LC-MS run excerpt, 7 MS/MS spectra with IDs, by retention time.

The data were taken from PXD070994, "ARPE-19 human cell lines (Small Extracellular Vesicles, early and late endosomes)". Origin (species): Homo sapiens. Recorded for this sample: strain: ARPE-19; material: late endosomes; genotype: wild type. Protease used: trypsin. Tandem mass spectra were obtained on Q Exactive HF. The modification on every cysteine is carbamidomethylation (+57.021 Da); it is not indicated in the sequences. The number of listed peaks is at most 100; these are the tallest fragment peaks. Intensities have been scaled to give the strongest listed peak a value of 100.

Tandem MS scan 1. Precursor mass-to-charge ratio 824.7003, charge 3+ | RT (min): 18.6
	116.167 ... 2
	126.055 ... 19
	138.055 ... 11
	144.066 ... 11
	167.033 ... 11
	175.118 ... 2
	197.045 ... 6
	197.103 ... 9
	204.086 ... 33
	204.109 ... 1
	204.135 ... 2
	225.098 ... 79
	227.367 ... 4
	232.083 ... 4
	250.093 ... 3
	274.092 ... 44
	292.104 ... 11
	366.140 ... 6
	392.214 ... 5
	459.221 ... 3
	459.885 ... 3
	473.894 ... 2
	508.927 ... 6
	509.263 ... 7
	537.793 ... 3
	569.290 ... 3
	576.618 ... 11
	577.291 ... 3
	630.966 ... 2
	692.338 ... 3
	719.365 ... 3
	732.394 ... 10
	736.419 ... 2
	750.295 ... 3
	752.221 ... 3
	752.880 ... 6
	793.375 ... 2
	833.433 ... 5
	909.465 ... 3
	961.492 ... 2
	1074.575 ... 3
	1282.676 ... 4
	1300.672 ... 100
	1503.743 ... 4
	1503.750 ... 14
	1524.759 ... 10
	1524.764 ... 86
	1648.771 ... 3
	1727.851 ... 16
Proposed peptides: {"SHPELQTPKDSTGK with O-linked sugar of composition HexNAc1Hex1NeuAc2 (+947.323 Da) (unlocalised)": "90%"}
Peak annotations:
* 138.055 = ox HexNAc fragment
* 144.066 = ox HexNAc fragment
* 197.103 = a2+
* 204.086 = ox HexNAc
* 204.135 = y2+
* 225.098 = b2+
* 274.092 = ox NeuAc-H2O
* 292.104 = ox NeuAc
* 366.140 = ox HexHexNAc
* 392.214 = y4+
* 508.927 = Y0+++
* 509.263 = Y0+++ M+1
* 537.793 = y10++
* 569.290 = internal PELQT
* 576.618 = Y1+++
* 692.338 = b6+
* 719.365 = y13++
* 732.394 = y7+
* 793.375 = b7+
* 833.433 = y8+
* 961.492 = y9+
* 1074.575 = y10+
* 1282.676 = y12-H2O+
* 1300.672 = y12+
* 1524.764 = Y0+
* 1727.851 = Y1+

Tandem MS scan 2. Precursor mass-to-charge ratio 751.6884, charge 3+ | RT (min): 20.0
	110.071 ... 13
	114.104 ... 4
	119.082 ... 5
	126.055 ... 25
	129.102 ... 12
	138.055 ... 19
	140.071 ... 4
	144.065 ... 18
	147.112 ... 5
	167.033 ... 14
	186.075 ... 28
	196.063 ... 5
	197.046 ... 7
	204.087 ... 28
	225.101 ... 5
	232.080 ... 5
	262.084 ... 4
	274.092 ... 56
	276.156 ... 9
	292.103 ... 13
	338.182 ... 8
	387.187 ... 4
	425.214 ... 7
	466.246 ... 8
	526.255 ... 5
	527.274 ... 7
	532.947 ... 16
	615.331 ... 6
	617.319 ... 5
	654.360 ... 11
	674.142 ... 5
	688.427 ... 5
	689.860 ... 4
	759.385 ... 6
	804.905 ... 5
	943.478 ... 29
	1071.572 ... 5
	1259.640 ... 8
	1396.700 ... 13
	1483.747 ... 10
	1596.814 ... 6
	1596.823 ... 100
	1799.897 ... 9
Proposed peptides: {"LSHSTKPSGSPLEEK plus O-linked sugar of composition HexNAc1Hex1NeuAc1 (+656.228 Da), site not determined": "90%"}
Peak annotations:
* 110.071 = imm(H)
* 129.102 = y1-H2O+
* 138.055 = ox HexNAc fragment
* 144.065 = ox HexNAc fragment
* 147.112 = y1+
* 186.075 = ox HexNAc-H2O
* 204.087 = ox HexNAc
* 274.092 = ox NeuAc-H2O
* 276.156 = y2+
* 292.103 = ox NeuAc
* 338.182 = b3+
* 387.187 = y3-H2O+
* 425.214 = b4+
* 526.255 = b5+
* 532.947 = Y0+++
* 615.331 = y5+
* 654.360 = b6+
* 689.860 = y13-H2O++
* 759.385 = y7+
* 943.478 = y9+
* 1071.572 = y10+
* 1259.640 = y12+
* 1396.700 = y13+
* 1483.747 = y14+
* 1596.823 = Y0+
* 1799.897 = Y1+

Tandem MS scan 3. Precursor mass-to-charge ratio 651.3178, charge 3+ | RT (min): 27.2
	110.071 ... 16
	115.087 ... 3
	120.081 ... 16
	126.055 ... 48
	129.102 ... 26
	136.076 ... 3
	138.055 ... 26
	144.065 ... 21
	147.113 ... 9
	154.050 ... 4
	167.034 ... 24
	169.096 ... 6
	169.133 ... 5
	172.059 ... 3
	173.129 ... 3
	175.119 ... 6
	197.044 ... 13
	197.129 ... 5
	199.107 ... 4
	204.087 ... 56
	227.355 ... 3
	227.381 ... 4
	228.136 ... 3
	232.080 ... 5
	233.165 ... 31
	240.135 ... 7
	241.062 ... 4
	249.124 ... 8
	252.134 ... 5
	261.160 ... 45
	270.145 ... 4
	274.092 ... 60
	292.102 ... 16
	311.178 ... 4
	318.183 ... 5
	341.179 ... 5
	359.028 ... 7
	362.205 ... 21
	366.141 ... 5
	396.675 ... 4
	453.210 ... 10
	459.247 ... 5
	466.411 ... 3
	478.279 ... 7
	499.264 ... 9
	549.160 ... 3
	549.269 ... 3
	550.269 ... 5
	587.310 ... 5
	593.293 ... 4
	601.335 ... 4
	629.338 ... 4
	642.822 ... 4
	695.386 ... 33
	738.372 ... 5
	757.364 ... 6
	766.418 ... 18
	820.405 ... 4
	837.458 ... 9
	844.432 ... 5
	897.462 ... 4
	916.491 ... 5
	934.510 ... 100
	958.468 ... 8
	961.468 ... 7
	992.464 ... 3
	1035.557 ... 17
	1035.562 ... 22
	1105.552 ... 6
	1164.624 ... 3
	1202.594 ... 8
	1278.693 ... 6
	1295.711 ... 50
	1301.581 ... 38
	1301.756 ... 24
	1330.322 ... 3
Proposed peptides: {"IFTPAAPVHTNK + O-linked sugar of composition HexNAc1Hex1NeuAc1 (+656.228 Da) (site open)": "90%"}
Peak annotations:
* 110.071 = imm(H)
* 120.081 = imm(F)
* 129.102 = y1-H2O+
* 138.055 = ox HexNAc fragment
* 144.065 = ox HexNAc fragment
* 147.113 = y1+
* 169.096 = internal PA
* 169.133 = internal PV-CO
* 197.129 = internal PV
* 199.107 = internal TP
* 204.087 = ox HexNAc
* 233.165 = a2+
* 240.135 = internal PAA
* 249.124 = internal FT
* 252.134 = internal TPA-H2O
* 261.160 = b2+
* 270.145 = internal TPA
* 274.092 = ox NeuAc-H2O
* 292.102 = ox NeuAc
* 341.179 = internal TPAA
* 362.205 = b3+
* 366.141 = ox HexHexNAc
* 459.247 = y9-NH3++
* 499.264 = y4+
* 601.335 = b6+
* 695.386 = y6+
* 766.418 = y7+
* 837.458 = y8+
* 934.510 = b9+
* 1035.557 = y10+
* 1035.562 = b10+
* 1164.624 = y11-H2O+
* 1295.711 = Y0+

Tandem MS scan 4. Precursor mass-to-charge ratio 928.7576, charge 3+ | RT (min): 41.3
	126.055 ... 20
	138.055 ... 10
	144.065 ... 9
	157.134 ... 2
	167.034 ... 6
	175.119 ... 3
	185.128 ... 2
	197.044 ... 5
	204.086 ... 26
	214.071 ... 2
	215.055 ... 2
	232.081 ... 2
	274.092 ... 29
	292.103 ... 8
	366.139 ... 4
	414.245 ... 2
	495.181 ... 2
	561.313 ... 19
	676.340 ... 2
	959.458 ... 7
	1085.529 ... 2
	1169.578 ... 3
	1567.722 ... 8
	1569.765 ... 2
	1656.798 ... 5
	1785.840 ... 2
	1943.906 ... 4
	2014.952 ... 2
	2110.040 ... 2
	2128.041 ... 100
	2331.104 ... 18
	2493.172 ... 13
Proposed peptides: {"LAGTESPVREEPGEDFPAAR with O-linked sugar of composition HexNAc1Hex1NeuAc1 (+656.228 Da); the site is not settled": "90%"}
Peak annotations:
* 138.055 = ox HexNAc fragment
* 144.065 = ox HexNAc fragment
* 157.134 = a2+
* 175.119 = y1+
* 185.128 = b2+
* 204.086 = ox HexNAc
* 274.092 = ox NeuAc-H2O
* 292.103 = ox NeuAc
* 366.139 = ox HexHexNAc
* 414.245 = y4+
* 561.313 = y5+
* 676.340 = y6+
* 959.458 = y9+
* 1169.578 = b11+
* 1567.722 = b15+
* 1569.765 = y14+
* 1656.798 = y15+
* 1785.840 = y16+
* 1943.906 = y18+
* 2014.952 = y19+
* 2128.041 = Y0+
* 2331.104 = Y1+

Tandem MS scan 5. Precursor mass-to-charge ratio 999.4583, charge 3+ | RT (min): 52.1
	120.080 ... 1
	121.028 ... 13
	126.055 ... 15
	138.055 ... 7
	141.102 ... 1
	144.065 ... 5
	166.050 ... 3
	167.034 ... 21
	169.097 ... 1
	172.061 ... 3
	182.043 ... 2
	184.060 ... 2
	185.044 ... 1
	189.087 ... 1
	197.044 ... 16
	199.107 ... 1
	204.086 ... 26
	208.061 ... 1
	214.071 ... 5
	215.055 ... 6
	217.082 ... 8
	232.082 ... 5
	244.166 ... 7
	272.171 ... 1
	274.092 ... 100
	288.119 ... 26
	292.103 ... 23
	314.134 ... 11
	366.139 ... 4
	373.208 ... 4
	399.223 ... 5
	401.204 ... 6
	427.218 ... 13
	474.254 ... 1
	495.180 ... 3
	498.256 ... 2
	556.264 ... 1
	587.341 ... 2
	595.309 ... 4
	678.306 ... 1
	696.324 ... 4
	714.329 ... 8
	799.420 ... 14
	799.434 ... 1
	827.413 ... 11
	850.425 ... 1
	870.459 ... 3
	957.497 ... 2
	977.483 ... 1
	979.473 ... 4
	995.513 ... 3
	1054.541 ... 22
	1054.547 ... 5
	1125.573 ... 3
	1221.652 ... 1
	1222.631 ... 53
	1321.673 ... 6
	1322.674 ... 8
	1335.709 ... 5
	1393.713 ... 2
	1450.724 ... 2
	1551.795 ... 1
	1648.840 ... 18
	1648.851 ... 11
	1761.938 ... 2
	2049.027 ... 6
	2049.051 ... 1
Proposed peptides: {"SEALPTDLPAPSAPDLTEPK, carrying O-linked sugar of composition HexNAc1Hex1NeuAc2 (+947.323 Da) at an undetermined site": "90%"}
Peak annotations:
* 138.055 = ox HexNAc fragment
* 141.102 = internal PA-CO
* 144.065 = ox HexNAc fragment
* 169.097 = internal PA
* 189.087 = a2+
* 199.107 = internal PT
* 204.086 = ox HexNAc
* 217.082 = b2+
* 244.166 = y2+
* 274.092 = ox NeuAc-H2O
* 288.119 = b3+
* 292.103 = ox NeuAc
* 314.134 = internal PTD
* 366.139 = ox HexHexNAc
* 373.208 = y3+
* 401.204 = b4+
* 427.218 = y8-NH3++
* 474.254 = y4+
* 498.256 = b5+
* 556.264 = internal PDLTE
* 587.341 = y5+
* 595.309 = internal PTDLPA
* 696.324 = b7-H2O+
* 714.329 = b7+
* 799.420 = y7+
* 827.413 = b8+
* 870.459 = y8+
* 957.497 = y9+
* 977.483 = b10-H2O+
* 995.513 = b10+
* 1054.541 = y10+
* 1125.573 = y11+
* 1222.631 = y12+
* 1335.709 = y13+
* 1551.795 = y15+
* 1648.840 = y16+
* 1761.938 = y17+
* 2049.027 = Y0+

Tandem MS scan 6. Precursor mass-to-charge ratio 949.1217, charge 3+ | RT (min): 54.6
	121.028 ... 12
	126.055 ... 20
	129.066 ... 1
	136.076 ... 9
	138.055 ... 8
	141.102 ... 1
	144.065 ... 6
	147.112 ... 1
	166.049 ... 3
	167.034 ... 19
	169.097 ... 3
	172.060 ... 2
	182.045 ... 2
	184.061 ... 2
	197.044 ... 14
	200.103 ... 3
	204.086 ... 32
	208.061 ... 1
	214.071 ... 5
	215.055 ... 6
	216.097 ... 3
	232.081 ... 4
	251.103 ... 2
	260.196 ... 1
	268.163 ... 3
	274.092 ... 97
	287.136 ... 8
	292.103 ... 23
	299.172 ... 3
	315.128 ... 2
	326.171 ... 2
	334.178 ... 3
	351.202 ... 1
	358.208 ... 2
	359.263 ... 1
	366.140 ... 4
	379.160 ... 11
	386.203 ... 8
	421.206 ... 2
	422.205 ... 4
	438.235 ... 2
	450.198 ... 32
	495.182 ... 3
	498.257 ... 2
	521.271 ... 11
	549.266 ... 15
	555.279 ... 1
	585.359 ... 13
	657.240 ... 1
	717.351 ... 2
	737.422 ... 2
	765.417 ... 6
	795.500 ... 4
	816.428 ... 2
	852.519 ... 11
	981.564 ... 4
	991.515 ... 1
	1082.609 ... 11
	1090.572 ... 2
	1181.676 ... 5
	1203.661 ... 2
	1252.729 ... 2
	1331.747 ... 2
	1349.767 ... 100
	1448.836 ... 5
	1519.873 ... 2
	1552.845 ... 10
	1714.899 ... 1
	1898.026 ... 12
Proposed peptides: {"YSQAVPAVTEGPIPEVLK + O-linked sugar of composition HexNAc1Hex1NeuAc2 (+947.323 Da) (site open)": "90%"}
Peak annotations:
* 136.076 = imm(Y)
* 138.055 = ox HexNAc fragment
* 141.102 = internal PA-CO
* 144.065 = ox HexNAc fragment
* 147.112 = y1+
* 169.097 = internal PA
* 200.103 = internal QA
* 204.086 = ox HexNAc
* 216.097 = internal SQ
* 251.103 = b2+
* 260.196 = y2+
* 268.163 = internal AVP
* 274.092 = ox NeuAc-H2O
* 287.136 = internal SQA
* 292.103 = ox NeuAc
* 299.172 = internal QAV
* 326.171 = internal PEV
* 359.263 = y3+
* 366.140 = ox HexHexNAc
* 379.160 = b3+
* 386.203 = internal SQAV
* 422.205 = a4+
* 450.198 = b4+
* 498.257 = internal PAVTE
* 521.271 = a5+
* 549.266 = b5+
* 555.279 = internal PAVTEG
* 585.359 = y5+
* 657.240 = ox HexHexNAcNeuAc
* 717.351 = b7+
* 795.500 = y7+
* 816.428 = b8+
* 852.519 = y8+
* 981.564 = y9+
* 1082.609 = y10+
* 1181.676 = y11+
* 1331.747 = y13-H2O+
* 1349.767 = y13+
* 1448.836 = y14+
* 1519.873 = y15+
* 1898.026 = Y0+

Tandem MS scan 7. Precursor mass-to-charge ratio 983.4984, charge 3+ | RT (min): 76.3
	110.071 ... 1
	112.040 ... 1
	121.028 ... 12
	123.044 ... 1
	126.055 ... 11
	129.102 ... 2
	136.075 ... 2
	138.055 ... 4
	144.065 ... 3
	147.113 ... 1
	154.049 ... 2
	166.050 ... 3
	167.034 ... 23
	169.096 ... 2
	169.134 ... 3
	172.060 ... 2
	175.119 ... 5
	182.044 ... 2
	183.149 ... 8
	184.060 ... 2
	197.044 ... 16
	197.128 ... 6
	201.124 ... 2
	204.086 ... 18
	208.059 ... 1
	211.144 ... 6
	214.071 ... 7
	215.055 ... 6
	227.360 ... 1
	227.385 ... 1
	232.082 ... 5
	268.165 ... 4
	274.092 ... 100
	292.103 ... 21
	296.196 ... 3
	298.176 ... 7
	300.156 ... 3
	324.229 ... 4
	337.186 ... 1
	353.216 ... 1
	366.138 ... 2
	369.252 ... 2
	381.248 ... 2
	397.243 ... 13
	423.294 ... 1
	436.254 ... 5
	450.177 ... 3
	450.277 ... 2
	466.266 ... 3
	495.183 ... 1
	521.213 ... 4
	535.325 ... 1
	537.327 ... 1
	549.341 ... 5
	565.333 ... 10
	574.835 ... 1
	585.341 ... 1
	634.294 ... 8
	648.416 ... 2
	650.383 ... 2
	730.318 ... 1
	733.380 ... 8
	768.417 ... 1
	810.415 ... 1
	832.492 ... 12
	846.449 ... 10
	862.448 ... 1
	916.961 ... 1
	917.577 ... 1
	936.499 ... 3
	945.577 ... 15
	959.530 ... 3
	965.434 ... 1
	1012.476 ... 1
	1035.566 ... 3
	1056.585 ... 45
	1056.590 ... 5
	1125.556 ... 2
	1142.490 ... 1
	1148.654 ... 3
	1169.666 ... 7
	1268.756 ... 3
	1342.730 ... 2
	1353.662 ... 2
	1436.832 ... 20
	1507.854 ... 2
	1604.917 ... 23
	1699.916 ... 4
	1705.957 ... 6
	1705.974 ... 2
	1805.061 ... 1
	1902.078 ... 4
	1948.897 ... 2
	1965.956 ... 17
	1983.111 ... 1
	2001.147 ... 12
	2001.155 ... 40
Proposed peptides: {"VPVT[Glycan:O-HexNAc1Hex1NeuAc2]PAPAVIPILVIACDR": "90%"}
Chemical formula: C128H214N26O50S | Backbone bonds with an ion: 14 of 18
Peak annotations:
* 138.055 = ox HexNAc fragment
* 144.065 = ox HexNAc fragment
* 169.096 = internal PA
* 169.134 = a2+
* 175.119 = y1+
* 183.149 = internal IP-CO
* 197.128 = b2+
* 201.124 = internal VT
* 204.086 = ox HexNAc
* 211.144 = internal IP
* 268.165 = internal PAV
* 274.092 = ox NeuAc-H2O
* 292.103 = ox NeuAc
* 296.196 = b3+
* 298.176 = internal PVT
* 324.229 = internal IPI
* 337.186 = internal PAPA
* 366.138 = ox HexHexNAc
* 369.252 = a4+
* 381.248 = internal PAVI
* 397.243 = b4+
* 423.294 = internal VIPI
* 436.254 = internal PAPAV
* 450.177 = y3+
* 466.266 = internal PVTPA
* 521.213 = y4+
* 549.341 = internal PAPAVI
* 565.333 = b6+
* 585.341 = y10++
* 634.294 = y5+
* 832.492 = b9+
* 846.449 = y7+
* 917.577 = a10+
* 945.577 = b10+
* 959.530 = y8+
* 1056.585 = y9+
* 1169.666 = y10+
* 1436.832 = y13+
* 1507.854 = y14+
* 1604.917 = y15+
* 1705.974 = y16+
* 1902.078 = y18+
* 2001.155 = Y0+